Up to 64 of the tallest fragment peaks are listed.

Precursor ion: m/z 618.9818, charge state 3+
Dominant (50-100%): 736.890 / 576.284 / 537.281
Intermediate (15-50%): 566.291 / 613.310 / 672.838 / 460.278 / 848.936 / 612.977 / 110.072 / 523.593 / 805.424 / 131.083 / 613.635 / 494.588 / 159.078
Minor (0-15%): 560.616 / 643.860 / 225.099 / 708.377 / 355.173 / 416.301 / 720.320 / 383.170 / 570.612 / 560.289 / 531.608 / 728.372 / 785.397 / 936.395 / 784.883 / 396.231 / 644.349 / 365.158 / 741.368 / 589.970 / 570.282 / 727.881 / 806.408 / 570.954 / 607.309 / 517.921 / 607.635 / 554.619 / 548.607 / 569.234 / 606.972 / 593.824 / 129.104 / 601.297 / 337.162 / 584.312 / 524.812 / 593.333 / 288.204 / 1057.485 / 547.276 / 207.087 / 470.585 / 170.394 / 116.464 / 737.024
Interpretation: SASHGETHEFRAEIRK
Posterior probability: 99%
Molecular formula: C78H123N27O26 | Matched intensity: 62% | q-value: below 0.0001 | Protein match: Chaperone protein HtpG (htpG, A0A4P6HHB8) | Neutral mass: 1853.924 Da | Stretches of unproven order: H8-E9, F10-E13, I14-K16
Peak assignments:
mz,ion
110.072,imm(H)
129.104,y1-H2O
131.083,a2
159.078,b2
225.099,SH internal
355.173,a4
365.158,b4-H2O
383.170,b4
416.301,y3
460.278,y7 2+
537.281,y13 3+
566.291,y14 3+
569.234,b6
570.282,HEFR internal
589.970,y15 3+
593.333,y9 2+
612.977,p-H2O 3+
613.310,p-NH3 3+
643.860,y10 2+
708.377,y11 2+
720.320,b13 2+
727.881,y12-H2O 2+
728.372,y12-NH3 2+
736.890,y12 2+
805.424,y13 2+
848.936,y14 2+
936.395,b9

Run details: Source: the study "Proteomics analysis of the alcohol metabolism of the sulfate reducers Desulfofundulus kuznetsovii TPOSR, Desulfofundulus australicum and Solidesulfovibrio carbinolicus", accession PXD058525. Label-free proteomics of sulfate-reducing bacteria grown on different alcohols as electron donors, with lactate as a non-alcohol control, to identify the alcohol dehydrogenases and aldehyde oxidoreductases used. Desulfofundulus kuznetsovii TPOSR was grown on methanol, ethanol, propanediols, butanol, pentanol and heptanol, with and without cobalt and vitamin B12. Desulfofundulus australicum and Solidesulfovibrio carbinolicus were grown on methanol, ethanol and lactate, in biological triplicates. Sample conditions: material: cells; genotype: wild type; treatment: electron donor: ethanol; dose: 20 mM; medium: sulfate basal medium with cobalt and vitamin B12; time: mid-exponential phase. Digestion: trypsin. Mass spectrometer: Orbitrap Exploris 480. Fragmentation method: HCD.